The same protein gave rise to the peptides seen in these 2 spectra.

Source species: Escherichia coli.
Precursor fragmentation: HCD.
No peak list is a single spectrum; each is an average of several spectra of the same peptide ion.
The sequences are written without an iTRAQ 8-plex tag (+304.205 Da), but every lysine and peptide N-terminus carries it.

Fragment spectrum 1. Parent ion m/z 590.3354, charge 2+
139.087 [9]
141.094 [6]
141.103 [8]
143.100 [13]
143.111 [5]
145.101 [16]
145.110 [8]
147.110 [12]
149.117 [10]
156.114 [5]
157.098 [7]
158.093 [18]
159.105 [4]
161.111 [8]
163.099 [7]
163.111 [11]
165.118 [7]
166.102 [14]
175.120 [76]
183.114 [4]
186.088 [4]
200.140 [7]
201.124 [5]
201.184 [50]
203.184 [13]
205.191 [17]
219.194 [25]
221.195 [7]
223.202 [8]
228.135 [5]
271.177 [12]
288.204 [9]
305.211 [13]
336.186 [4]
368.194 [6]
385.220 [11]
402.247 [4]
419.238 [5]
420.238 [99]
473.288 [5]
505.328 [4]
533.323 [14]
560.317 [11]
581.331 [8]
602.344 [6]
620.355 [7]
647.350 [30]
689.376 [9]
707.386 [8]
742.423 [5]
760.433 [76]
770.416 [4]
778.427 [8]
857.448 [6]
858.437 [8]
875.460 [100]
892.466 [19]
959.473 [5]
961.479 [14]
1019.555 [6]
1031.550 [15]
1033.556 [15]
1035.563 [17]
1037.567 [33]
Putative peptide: DISSANLR
Confidence: secure, 99%
Fragment matches:
- b1, 420.238
- y7, 760.433
- y1, 175.120
- y6, 647.350
- b6, 892.466
- y1-NH3, 158.093
- b2, 533.323
- intact tag, 305.211
- y2-NH3, 271.177
- y5, 560.317
- y3-NH3, 385.220
- y2, 288.204
- b4-H2O, 689.376
- precursor-H2O²⁺, 581.331
- b5, 778.427
- b4, 707.386
- b3, 620.355
- internal NL-CO, 200.140
- b3-H2O, 602.344
- internal NL, 228.135
- y4, 473.288
- internal IS, 201.124
- y7-H2O, 742.423
- a2, 505.328
- y3, 402.247
- internal AN, 186.088
- internal IS-H2O, 183.114

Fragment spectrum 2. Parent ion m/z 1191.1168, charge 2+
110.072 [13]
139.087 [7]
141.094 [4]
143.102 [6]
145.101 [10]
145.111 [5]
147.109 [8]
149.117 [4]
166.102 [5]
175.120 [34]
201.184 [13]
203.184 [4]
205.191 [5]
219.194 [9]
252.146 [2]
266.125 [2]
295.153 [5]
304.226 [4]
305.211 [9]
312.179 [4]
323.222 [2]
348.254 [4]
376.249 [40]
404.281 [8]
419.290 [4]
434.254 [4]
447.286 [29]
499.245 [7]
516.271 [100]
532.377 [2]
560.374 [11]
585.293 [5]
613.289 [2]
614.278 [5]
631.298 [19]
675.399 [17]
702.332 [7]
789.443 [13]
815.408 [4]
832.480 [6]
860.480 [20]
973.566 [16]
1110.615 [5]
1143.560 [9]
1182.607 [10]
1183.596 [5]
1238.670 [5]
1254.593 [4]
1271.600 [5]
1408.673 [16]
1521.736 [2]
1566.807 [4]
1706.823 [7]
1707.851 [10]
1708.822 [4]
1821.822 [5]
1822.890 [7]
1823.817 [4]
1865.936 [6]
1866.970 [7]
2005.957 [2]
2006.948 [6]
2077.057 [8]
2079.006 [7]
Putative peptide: AAIDNAIHQAQELAN(+0.98)GFHR
Confidence: secure, 99%
Fragment matches:
- y4, 516.271
- b1, 376.249
- y1, 175.120
- b2, 447.286
- b6, 860.480
- y5, 631.298
- b4, 675.399
- y12, 1408.673
- b7, 973.566
- b5, 789.443
- H immonium, 110.072
- b3, 560.374
- precursor-NH3²⁺, 1182.607
- y15 isotope, 1707.851
- intact tag, 305.211
- y10, 1143.560
- y15, 1706.823
- b15 isotope, 1866.970
- y4-NH3, 499.245
- y6, 702.332
- a6, 832.480
- b15, 1865.936
- b8, 1110.615
- y2-NH3, 295.153
- y11, 1271.600
- b9, 1238.670
- y16, 1821.822
- y5-NH3, 614.278
- a2, 419.290
- b12, 1566.807
- a1, 348.254
- y2, 312.179
- y11-NH3, 1254.593
- y7, 815.408
- y13, 1521.736
- a3, 532.377
- y18, 2005.957
- internal HQ, 266.125

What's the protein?
Uncharacterized protein YggE (yggE, P0ADS6).

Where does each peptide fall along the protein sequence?
DISSANLR (85-92), AAIDNAIHQAQELANGFHR (160-178).

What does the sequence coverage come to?
11% coverage, from 27 of 246 residues.